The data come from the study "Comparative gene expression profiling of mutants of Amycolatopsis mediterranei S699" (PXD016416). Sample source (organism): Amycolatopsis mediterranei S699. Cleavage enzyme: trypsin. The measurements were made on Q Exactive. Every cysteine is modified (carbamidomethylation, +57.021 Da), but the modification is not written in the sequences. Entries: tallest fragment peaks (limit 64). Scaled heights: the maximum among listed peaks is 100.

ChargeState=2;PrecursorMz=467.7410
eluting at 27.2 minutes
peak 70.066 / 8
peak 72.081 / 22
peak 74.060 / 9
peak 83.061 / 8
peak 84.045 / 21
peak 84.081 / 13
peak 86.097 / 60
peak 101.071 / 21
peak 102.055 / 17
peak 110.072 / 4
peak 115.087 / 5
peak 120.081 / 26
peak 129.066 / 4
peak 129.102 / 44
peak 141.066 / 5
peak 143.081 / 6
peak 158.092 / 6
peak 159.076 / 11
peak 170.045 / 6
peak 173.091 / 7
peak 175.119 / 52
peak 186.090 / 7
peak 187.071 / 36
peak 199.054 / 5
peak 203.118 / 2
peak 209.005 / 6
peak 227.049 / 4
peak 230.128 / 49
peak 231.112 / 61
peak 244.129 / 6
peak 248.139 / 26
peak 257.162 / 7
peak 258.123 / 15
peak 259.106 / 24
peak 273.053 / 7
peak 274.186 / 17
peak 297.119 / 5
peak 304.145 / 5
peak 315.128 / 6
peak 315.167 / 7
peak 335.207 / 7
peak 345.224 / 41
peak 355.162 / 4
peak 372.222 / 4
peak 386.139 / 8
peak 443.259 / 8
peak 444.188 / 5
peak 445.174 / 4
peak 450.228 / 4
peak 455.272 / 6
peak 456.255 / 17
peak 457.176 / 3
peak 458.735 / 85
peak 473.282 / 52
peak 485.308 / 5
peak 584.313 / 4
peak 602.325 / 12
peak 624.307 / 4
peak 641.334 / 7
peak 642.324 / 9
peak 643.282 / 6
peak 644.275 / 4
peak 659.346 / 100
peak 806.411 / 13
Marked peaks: 72.081: V immonium; 84.045: E-H2O immonium; 101.071: a1; 102.055: E immonium; 120.081: F immonium; 158.092: y1-NH3; 159.076: int(GE-CO); 175.119: y1; 187.071: int(GE); 248.139: a2; 257.162: y2-NH3; 258.123: b2-H2O; 259.106: b2-NH3; 274.186: y2; 297.119: int(GEQ-H2O); 315.128: int(GEQ); 345.224: y3; 444.188: b4-H2O; 445.174: b4-NH3; 455.272: y4-H2O; 456.255: y4-NH3; 458.735: precursor-H2O++; 473.282: y4; 584.313: y5-H2O; 602.325: y5; 641.334: y6-H2O; 642.324: y6-NH3; 643.282: b6-H2O; 659.346: y6; 806.411: y7
Best candidate: QFGEQAVR
Probability: 0.99
Chemical formula: C40H63N13O13
Calculated monoisotopic mass: 933.4668 Da
Precursor error: +0.7 ppm
Backbone bonds with an ion: 7 of 7
Protein match: Methyltransferase (RAM_02040, A0A9R0NQR2)
Position in protein: 38-45
Precursor neutral mass: 933.467 Da
Order taken from the database: none